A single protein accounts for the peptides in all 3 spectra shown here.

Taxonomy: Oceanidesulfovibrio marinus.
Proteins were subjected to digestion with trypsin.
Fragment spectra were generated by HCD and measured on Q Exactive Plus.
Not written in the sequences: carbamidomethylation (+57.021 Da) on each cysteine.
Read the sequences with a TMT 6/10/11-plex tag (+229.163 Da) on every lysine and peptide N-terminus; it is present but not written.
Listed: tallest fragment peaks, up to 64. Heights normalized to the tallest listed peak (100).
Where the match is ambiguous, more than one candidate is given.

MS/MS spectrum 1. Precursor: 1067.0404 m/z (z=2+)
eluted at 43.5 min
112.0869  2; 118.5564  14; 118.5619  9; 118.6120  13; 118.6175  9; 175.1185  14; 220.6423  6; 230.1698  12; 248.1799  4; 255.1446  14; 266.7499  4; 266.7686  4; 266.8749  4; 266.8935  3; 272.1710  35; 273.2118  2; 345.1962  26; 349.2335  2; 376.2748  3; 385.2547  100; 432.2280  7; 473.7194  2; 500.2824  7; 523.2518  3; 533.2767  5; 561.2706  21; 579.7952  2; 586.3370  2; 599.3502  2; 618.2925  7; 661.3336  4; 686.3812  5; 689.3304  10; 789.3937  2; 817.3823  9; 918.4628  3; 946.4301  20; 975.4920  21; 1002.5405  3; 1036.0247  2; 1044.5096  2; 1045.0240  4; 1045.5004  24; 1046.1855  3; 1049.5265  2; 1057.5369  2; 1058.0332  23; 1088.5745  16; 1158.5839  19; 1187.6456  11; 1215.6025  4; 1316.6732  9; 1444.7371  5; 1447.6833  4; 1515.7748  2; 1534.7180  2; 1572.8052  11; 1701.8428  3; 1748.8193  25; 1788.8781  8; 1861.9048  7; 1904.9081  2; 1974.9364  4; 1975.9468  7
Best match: DSEGAQEVIGTMSVDIPR
ID confidence: 99%
Peak annotations: 112.09 imm R-NH3, 175.12 y(1), 230.17 whole tag, 255.14 y(2)-NH3, 272.17 y(2), 345.20 b(1), 385.25 y(3), 432.23 b(2), 500.28 y(4), 533.28 a(3), 561.27 b(3), 599.35 y(5), 618.29 b(4), 661.33 a(5), 686.38 y(6), 689.33 b(5), 789.39 a(6), 817.38 b(6), 918.46 y(8), 946.43 b(7), 975.49 y(9), 1045.50 b(8), 1058.03 precursor-H2O(2+), 1088.57 y(10), 1158.58 b(9), 1187.65 y(11), 1215.60 b(10), 1444.74 y(13), 1447.68 b(12), 1515.77 y(14), 1534.72 b(13), 1572.81 y(15), 1701.84 y(16), 1748.82 b(15), 1788.88 y(17), 1861.90 b(16)

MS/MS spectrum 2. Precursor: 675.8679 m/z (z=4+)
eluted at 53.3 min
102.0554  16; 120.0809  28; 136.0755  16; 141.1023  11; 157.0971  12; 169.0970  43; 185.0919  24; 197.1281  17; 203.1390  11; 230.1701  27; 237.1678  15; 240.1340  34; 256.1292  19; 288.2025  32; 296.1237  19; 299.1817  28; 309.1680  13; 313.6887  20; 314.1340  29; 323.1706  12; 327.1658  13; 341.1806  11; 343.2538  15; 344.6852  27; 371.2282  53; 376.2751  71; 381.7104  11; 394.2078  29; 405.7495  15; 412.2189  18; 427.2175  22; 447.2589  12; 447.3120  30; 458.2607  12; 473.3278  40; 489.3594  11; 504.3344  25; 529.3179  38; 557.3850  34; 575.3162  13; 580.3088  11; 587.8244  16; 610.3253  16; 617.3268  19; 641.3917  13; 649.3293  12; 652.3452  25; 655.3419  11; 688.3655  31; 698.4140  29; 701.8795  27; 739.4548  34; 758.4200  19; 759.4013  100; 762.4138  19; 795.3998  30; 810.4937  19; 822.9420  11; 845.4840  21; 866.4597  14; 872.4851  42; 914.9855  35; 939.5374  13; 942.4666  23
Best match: LNCAALPSELVESELFGHQK
ID confidence: 99%
Peak annotations: 102.06 imm E, 120.08 imm F, 230.17 whole tag, 296.12 internal-PSE-H2O, 314.13 internal-PSE, 343.25 b(1), 376.28 y(1), 427.22 internal-LPSE, 504.33 y(2), 587.82 y(8)(2+), 610.33 y(14)(3+), 617.33 b(3), 641.39 y(3), 652.35 y(9)(2+), 688.37 b(4), 698.41 y(4), 701.88 y(10)(2+), 758.42 y(11)(2+), 759.40 b(5), 822.94 y(12)(2+), 845.48 y(5), 866.46 y(13)(2+), 872.49 b(6), 914.99 y(14)(2+)

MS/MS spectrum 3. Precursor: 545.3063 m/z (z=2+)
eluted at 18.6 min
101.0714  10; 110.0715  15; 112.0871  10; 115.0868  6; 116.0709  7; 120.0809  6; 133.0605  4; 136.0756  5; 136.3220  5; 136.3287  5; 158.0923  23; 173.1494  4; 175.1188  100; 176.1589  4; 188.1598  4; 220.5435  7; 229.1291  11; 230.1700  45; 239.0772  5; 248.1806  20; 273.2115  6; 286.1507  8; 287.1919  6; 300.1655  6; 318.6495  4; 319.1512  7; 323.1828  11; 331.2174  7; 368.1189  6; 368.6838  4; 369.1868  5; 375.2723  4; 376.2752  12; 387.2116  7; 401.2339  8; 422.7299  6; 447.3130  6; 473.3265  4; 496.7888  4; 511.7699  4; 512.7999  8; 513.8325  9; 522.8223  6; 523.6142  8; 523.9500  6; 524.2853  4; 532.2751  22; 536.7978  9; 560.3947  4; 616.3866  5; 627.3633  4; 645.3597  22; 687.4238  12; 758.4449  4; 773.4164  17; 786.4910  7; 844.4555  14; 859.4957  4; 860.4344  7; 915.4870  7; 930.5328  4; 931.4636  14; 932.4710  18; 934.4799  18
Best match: GNMLQAAR
ID confidence: 99%
Peak annotations: 101.07 imm Q, 112.09 imm R-NH3, 158.09 y(1)-NH3, 175.12 y(1), 229.13 y(2)-NH3, 230.17 whole tag, 287.19 b(1), 300.17 y(3)-NH3, 401.23 b(2), 532.28 b(3), 536.80 precursor-NH3(2+), 645.36 b(4), 773.42 b(5), 844.46 b(6), 915.49 b(7)

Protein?
GAF domain-containing protein (DQK91_13385, A0A6P1ZES4).

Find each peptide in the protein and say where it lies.
DSEGAQEVIGTMSVDIPR (135-152), LNCAALPSELVESELFGHQK (263-282), GNMLQAAR (488-495).

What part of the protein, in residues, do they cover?
9%, that is 46 of 526 residues.